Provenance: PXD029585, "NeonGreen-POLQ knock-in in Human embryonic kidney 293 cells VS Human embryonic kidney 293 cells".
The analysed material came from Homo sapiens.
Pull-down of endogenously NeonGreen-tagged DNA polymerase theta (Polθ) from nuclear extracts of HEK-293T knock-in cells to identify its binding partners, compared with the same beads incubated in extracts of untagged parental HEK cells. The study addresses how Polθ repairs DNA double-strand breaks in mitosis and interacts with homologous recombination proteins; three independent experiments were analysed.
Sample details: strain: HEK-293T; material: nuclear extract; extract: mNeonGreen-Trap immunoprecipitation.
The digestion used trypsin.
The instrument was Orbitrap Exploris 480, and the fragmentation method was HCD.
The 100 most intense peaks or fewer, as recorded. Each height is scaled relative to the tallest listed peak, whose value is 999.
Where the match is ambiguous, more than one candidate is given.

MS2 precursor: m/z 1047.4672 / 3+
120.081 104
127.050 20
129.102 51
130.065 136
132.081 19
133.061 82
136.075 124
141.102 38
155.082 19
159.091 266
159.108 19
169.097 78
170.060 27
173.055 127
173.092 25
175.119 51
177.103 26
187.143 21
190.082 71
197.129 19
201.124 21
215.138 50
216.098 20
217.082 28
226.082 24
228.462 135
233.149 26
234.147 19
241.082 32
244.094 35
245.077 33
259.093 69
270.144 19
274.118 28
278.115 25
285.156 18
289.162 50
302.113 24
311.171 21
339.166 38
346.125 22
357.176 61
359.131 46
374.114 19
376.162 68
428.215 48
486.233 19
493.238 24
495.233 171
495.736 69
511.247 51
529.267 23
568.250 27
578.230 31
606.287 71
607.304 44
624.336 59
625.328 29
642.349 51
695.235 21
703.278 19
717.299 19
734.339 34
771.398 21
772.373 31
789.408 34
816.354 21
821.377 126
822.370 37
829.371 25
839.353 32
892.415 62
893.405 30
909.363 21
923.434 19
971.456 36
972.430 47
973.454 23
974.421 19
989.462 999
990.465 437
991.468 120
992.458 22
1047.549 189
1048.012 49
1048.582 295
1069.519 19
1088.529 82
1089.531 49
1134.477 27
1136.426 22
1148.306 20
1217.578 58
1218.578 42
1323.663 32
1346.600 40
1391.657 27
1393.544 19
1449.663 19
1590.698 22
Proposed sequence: ENLATLFGDMEDLTDEEEVPASQSTENR
How sure: near certain, 99%
Alternatives: -
Modifications: none
Chemical formula: C129H202N34O55S
Theoretical neutral mass: 3139.3775 Da
Share of listed intensity explained: 61%
Residues whose order the peaks leave open: E1-N2, G8-L13, D15-E16, S24-E26
Ion assignments: Imm-F at 120.081, int. PA-28 at 141.102, int. AT-18 at 155.082, int. PA at 169.097, int. GD at 173.055, int. AT at 173.092, y1 at 175.119, int. TL-28 at 187.143, int. VP at 197.129, int. TL at 215.138, a2 at 216.098, int. TD at 217.082, b2-18 at 226.082, int. EE-18 at 241.082, b2 at 244.094, int. ED at 245.077, int. EE at 259.093, y2 at 289.162, b3-18 at 339.166, int. TDE at 346.125, b3 at 357.176, b4 at 428.215, y9-18^2 at 486.233, y9^2 at 495.233, y9^2+i at 495.736, b5-18 at 511.247, b5 at 529.267, y5 at 606.287, b6-18 at 624.336, b6-17 at 625.328, b6 at 642.349, y6 at 734.339, b7-18 at 771.398, b7-17 at 772.373, b7 at 789.408, y7 at 821.377, y8 at 892.415, y9-18 at 971.456, y9-17 at 972.430, y9 at 989.462, y9+i at 990.465, y9+2i at 991.468, y10 at 1088.529, y10+i at 1089.531, y11 at 1217.578, y11+i at 1218.578, y12 at 1346.600, b13 at 1449.663, y14 at 1590.698